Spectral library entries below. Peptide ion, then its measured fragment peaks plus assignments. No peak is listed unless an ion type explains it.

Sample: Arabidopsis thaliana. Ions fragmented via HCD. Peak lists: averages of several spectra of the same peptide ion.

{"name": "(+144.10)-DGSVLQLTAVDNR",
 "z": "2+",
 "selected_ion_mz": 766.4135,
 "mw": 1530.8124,
 "x": [145.109, 158.092, 175.119, 226.119, 244.129, 260.136, 289.162, 317.157, 329.146, 376.195, 386.180, 404.190, 475.263, 485.249, 503.259, 616.342, 675.340, 744.398, 788.433, 899.455, 1029.569],
 "intensity": [727, 133, 335, 97, 162, 258, 999, 53, 925, 191, 706, 560, 231, 354, 317, 163, 85, 143, 88, 52, 88],
 "ion": ["tag ion", "y1-NH3", "y1", "internal GSV-H2O", "internal GSV", "b1", "y2", "b2", "internal VDN", "a3", "b3-H2O", "b3", "a4", "b4-H2O", "b4", "b5", "y6", "b6", "y7", "y8-NH3", "b9"]}
P(correct): 99%

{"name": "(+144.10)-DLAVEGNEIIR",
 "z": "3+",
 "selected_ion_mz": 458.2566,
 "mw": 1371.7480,
 "x": [102.055, 145.108, 158.092, 172.072, 175.118, 260.136, 271.176, 283.103, 288.202, 301.113, 345.224, 373.219, 401.286, 416.261, 444.256, 512.315, 530.326, 543.324, 684.361, 701.393],
 "intensity": [203, 95, 138, 71, 627, 435, 115, 71, 311, 97, 123, 536, 202, 147, 999, 51, 102, 120, 75, 126],
 "ion": ["imm E", "tag ion", "y1-NH3", "internal GN", "y1", "b1", "y2-NH3", "internal EGN-H2O", "y2", "internal EGN", "a2", "b2", "y3", "a3", "b3", "y4-H2O", "y4", "b4", "y6-NH3", "y6"]}
P(correct): 99%

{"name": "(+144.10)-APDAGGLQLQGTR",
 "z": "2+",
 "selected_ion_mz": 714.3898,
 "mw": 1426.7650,
 "x": [145.108, 158.092, 175.119, 185.092, 186.088, 188.151, 213.087, 216.146, 242.150, 284.124, 299.171, 316.162, 333.189, 427.233, 428.227, 444.217, 461.247, 574.329, 613.305, 685.361, 702.390, 815.470, 854.450, 872.497, 929.516, 1000.555, 1115.584, 1212.635],
 "intensity": [999, 114, 302, 97, 37, 616, 250, 480, 91, 81, 77, 43, 100, 49, 309, 45, 83, 82, 121, 36, 76, 42, 40, 58, 168, 559, 123, 254],
 "ion": ["tag ion", "y1-NH3", "y1", "internal PD-CO", "internal QG", "a1", "internal PD", "b1", "internal LQ", "internal PDA", "internal GLQ", "y3-NH3", "y3", "internal QLQG", "b3", "y4-NH3", "y4", "y5", "b6", "y6-NH3", "y6", "y7", "b8", "y8", "y9", "y10", "y11", "y12"]}
P(correct): 99%

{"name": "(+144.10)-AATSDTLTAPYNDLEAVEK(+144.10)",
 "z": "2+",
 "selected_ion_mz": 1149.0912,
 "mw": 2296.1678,
 "x": [145.109, 188.150, 216.146, 233.127, 261.122, 287.183, 291.215, 370.220, 375.170, 388.231, 402.247, 420.257, 457.249, 475.262, 490.196, 519.322, 572.281, 590.289, 591.282, 673.326, 691.339, 887.450],
 "intensity": [639, 268, 770, 116, 94, 375, 579, 473, 104, 146, 312, 526, 141, 181, 177, 177, 129, 999, 126, 557, 320, 231],
 "ion": ["tag ion", "a1", "b1", "internal PY-CO", "internal PY", "b2", "y1", "b3-H2O", "internal PYN", "b3", "y2-H2O", "y2", "b4-H2O", "b4", "internal PYND", "y3", "b5-H2O", "b5", "b5 isotope", "b6-H2O", "b6", "b8-H2O"]}
P(correct): 99%